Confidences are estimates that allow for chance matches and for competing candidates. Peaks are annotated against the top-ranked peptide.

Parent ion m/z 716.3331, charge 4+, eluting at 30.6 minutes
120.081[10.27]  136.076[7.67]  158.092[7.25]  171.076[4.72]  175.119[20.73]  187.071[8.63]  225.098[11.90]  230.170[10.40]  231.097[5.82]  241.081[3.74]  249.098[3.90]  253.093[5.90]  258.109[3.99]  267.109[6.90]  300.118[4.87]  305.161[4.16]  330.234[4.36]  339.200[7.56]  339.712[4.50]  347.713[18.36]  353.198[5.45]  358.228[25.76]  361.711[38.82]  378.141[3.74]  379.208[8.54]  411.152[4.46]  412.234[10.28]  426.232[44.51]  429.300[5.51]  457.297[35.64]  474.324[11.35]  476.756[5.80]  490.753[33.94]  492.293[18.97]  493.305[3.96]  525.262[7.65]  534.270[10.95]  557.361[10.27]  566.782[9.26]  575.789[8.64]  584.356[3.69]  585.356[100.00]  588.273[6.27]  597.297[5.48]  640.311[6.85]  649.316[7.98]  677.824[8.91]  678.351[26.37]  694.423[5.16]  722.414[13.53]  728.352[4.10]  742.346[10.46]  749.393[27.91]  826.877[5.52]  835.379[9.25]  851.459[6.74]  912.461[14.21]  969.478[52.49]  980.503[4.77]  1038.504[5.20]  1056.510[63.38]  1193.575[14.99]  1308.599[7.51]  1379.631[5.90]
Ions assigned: F immonium at 120.081, Y immonium at 136.076, y1-NH3 at 158.092, y1 at 175.119, int EG at 187.071, int HS at 225.098, cleaved tag at 230.170, int TE at 231.097, int HE-H2O at 249.098, int DH at 253.093, int GEA at 258.109, int HE at 267.109, y2-NH3 at 305.161, a1 at 330.234, b4-NH3²⁺ at 353.198, b1 at 358.228, b4²⁺ at 361.711, y3 at 379.208, b5²⁺ at 426.232, a2 at 429.300, b2 at 457.297, b6²⁺ at 490.753, y4 at 492.293, b7-H2O²⁺ at 525.262, b7²⁺ at 534.270, a3 at 557.361, b8-H2O²⁺ at 575.789, b3 at 585.356, b9-H2O²⁺ at 640.311, b9²⁺ at 649.316, b10²⁺ at 677.824, y6 at 678.351, a4 at 694.423, b4 at 722.414, b11²⁺ at 742.346, y7 at 749.393, b13²⁺ at 835.379, b5 at 851.459, y8 at 912.461, y9 at 969.478, b6 at 980.503, y10-H2O at 1038.504, y10 at 1056.510, y11 at 1193.575, y12 at 1308.599, y13 at 1379.631
Best match: (tmt)-QVQHEESTEGEADHSGYAGELGFR
Match confidence: near certain
Lower-ranked matches: n/a
Formula: C118[13C]4H181N34[15N]O45
Explained intensity: 87%
Bonds covered: 20 of 23
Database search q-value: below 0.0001
Taxon: Homo sapiens
Residues the ladder does not order: T8-E9, G19-E20, G22-F23

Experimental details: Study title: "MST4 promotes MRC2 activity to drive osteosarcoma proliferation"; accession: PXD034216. Sample: Homo sapiens. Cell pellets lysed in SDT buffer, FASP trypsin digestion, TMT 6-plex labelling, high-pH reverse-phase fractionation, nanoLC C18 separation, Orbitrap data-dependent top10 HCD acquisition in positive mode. Sample conditions: strain: SaOS-2; material: osteosarcoma cells; tmt mix: MST4 overexpression and empty vector control, three replicates each. Protein digestion was performed with trypsin. MS/MS on Orbitrap Fusion, fragmentation by HCD.